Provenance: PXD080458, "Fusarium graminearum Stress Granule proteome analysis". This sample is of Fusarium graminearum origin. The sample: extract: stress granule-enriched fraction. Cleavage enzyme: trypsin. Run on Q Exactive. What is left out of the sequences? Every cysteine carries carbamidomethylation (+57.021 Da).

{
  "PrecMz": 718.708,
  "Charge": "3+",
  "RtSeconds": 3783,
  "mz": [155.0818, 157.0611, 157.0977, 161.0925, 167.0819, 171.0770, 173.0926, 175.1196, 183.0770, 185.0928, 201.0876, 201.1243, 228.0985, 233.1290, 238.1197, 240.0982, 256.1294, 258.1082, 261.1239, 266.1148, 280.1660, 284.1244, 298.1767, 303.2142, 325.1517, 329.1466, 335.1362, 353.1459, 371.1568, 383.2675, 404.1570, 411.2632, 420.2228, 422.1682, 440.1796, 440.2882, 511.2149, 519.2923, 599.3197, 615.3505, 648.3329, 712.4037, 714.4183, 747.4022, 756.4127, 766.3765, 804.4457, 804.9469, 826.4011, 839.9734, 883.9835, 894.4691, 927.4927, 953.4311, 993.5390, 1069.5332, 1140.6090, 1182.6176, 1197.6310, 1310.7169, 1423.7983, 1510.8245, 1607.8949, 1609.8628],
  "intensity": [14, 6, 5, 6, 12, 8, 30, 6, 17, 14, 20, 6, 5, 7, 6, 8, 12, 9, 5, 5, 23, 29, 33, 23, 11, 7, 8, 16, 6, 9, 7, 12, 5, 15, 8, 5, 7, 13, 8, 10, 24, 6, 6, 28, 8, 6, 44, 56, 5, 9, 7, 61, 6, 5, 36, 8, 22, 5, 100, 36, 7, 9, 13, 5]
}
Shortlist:
  EATSSAPSLLGFVFVETDRK (99%)
Monoisotopic mass: 2153.1004 Da | Intensity explained: 75% | Species: Gibberella zeae | Observed mass: 2153.102 Da
What each peak is:
303.2142,y2
519.2923,y4
648.3329,y5
747.4022,y6
894.4691,y7
993.5390,y8
1140.6090,y9
1197.6310,y10
599.3197,y10++
1310.7169,y11
1423.7983,y12
712.4037,y12++
1510.8245,y13
1607.8949,y14
804.4457,y14++
201.0876,b2
183.0770,b2-H2O
284.1244,b3-H2O
371.1568,b4-H2O
826.4011,b9-H2O
173.0926,a2
157.0977,internal-PS-CO
167.0819,internal-PS-H2O
185.0928,internal-PS
201.1243,internal-SL
238.1197,internal-SAP-H2O
256.1294,internal-SAP
280.1660,internal-PSL-H2O
298.1767,internal-PSL
411.2632,internal-PSLL
615.3505,internal-PSLLGF
804.9469,y14++ 13C